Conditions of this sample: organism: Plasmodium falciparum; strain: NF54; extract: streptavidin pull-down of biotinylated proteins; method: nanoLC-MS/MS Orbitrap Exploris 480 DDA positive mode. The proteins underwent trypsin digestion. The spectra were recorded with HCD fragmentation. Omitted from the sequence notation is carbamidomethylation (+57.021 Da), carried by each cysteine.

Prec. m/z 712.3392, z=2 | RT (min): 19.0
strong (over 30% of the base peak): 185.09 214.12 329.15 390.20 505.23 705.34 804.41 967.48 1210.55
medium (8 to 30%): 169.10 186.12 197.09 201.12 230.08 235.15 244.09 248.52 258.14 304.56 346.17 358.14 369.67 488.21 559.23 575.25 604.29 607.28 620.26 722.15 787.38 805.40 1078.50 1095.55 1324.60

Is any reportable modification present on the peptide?
No modification to report.

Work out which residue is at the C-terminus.
Lysine, K.

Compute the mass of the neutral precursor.
A neutral mass of 1422.664 Da follows from (m/z − 1.00728) × 2.

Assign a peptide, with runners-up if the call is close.
VNDQYVTVDNEK 0.99

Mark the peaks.
- 186.12: a2
- 197.09: b2-NH3
- 201.12: internal VT
- 214.12: b2
- 230.08: internal ND
- 244.09: internal DQ
- 258.14: y2-H2O
- 329.15: b3
- 358.14: internal NDQ
- 390.20: y3
- 505.23: y4
- 604.29: y5
- 620.26: b5
- 705.34: y6
- 787.38: y7-NH3
- 804.41: y7
- 967.48: y8
- 1078.50: y9-NH3
- 1095.55: y9
- 1210.55: y10
- 1324.60: y11

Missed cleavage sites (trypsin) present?
No missed sites.

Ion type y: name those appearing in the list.
y3, y4, y5, y6, y7, y8, y9, y10 and y11.

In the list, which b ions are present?
b2, b3 and b5.